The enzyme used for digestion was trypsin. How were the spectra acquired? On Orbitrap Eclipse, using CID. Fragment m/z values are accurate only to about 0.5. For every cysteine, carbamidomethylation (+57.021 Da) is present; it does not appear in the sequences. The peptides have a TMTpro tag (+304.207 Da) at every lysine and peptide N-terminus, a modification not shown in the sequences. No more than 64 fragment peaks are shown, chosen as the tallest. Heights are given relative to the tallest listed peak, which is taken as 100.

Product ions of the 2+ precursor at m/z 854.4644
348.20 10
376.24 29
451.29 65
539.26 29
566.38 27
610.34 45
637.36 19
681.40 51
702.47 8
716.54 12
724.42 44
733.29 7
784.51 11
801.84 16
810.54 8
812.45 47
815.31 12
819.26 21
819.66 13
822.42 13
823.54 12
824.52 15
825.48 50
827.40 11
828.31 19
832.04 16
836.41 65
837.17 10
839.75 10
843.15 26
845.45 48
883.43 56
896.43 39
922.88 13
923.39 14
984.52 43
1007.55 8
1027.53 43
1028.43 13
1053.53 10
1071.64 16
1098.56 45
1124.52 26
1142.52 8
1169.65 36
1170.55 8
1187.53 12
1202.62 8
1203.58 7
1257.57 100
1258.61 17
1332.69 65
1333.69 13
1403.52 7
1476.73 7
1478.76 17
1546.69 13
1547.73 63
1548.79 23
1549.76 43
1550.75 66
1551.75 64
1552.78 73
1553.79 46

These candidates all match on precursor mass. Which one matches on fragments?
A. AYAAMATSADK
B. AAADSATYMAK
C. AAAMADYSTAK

Option A. The number of matched b and y ions is 20 for A, 4 for B and 4 for C.

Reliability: 0.99
Peaks accounted for: 451.29 (y1) | 566.38 (y2) | 637.36 (y3) | 724.42 (y4) | 825.48 (y5) | 896.43 (y6) | 1027.53 (y7) | 1098.56 (y8) | 1169.65 (y9) | 1332.69 (y10) | 376.24 (b1) | 539.26 (b2) | 610.34 (b3) | 681.40 (b4) | 812.45 (b5) | 883.43 (b6) | 984.52 (b7) | 1071.64 (b8) | 1142.52 (b9) | 1257.57 (b10) | 1053.53 (b8-H2O) | 1124.52 (b9-H2O) | 348.20 (a1) | 845.45 (parent-H2O(2+)) | 1028.43 (y7 13C) | 1170.55 (y9 13C) | 1258.61 (b10 13C) | 1333.69 (y10 13C)